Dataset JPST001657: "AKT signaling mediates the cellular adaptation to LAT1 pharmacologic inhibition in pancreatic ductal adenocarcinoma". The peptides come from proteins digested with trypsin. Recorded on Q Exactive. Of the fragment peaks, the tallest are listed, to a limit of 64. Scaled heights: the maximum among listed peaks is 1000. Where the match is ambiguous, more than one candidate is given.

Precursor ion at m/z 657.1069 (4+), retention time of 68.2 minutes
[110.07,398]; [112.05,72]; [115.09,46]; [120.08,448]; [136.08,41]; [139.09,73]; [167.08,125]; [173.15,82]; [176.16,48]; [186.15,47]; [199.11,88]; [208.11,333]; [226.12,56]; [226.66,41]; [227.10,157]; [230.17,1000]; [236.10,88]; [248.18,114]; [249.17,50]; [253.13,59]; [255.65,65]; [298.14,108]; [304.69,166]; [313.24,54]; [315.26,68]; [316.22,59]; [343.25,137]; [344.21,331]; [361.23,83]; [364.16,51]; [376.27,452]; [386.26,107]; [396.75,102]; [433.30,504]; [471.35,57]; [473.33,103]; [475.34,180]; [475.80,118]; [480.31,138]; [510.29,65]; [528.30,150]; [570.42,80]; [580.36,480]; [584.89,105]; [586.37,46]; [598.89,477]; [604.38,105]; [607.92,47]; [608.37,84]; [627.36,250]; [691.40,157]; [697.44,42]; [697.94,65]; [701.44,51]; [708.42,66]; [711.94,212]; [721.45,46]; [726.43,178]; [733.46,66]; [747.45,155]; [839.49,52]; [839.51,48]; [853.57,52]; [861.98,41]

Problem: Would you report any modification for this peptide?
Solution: Yes, as follows: a TMT 6/10/11-plex tag on the N-terminus, a TMT 6/10/11-plex tag on K7, carbamidomethylation on C11, phosphorylation on S12 and a TMT 6/10/11-plex tag on K17.

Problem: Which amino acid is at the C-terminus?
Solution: Lysine (K).

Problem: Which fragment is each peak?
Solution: imm F at 120.08 | int(PE-CO) at 199.11 | int(PQ) at 226.12 | int(PE) at 227.10 | whole tag at 230.17 | int(PEA) at 298.14 | a1 at 316.22 | b1 at 344.21 | y1 at 376.27 | y2 at 433.30 | int(IK[+229.1629]) at 471.35 | b3-H2O at 510.29 | b3 at 528.30 | int(VIK[+229.1629]) at 570.42 | y3 at 580.36 | b7++ at 598.89 | b4 at 627.36 | y4-NH3 at 691.40 | int(IK[+229.1629]PE) at 697.44 | y4 at 708.42 | b9++ at 711.94 | b5 at 726.43 | b10++ at 747.45 | b6 at 839.51 | int(PSVVIK[+229.1629]) at 853.57 | b12-H3PO4++ at 861.98

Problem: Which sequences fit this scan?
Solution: [+229.1629]-NPSVVIK[+229.1629]PEAC[+57.0215]S[+79.9663]PQFGK[+229.1629]
Match probability: 0.99

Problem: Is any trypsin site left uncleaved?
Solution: No, none.

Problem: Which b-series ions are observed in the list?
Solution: b1, b3, b4, b5, b6, b7, b9 and b10.